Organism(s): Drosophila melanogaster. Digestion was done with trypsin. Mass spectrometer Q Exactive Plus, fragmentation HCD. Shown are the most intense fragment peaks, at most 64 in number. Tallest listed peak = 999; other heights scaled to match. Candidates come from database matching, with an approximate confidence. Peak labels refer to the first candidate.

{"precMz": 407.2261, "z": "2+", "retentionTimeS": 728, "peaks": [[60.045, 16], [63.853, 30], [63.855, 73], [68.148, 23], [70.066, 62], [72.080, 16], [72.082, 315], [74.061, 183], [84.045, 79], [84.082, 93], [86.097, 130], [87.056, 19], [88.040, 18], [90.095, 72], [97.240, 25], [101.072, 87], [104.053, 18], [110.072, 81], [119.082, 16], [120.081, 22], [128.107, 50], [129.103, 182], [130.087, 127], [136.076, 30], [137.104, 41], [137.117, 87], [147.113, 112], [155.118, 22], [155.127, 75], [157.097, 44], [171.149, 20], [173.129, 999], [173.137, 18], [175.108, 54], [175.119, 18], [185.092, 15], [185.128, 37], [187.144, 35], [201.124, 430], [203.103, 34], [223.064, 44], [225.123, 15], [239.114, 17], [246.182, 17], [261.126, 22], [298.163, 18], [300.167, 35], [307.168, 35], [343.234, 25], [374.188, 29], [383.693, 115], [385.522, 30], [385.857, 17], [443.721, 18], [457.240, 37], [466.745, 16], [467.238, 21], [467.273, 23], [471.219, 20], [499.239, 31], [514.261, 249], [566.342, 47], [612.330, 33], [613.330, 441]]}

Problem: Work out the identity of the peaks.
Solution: 185.13 is y1; 457.24 is y4; 514.26 is y5; 613.33 is y6; 307.17 is y6 2+; 201.12 is b2; 298.16 is y6-H2O 2+; 74.06 is a1; 173.13 is a2; 129.10 is VG-CO internal; 157.10 is VG internal; 60.05 is imm. S; 72.08 is imm. V; 87.06 is imm. N

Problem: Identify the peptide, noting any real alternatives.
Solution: TVVGSNAR(+10.01)
How sure: highly likely
Alternative assignments: nothing close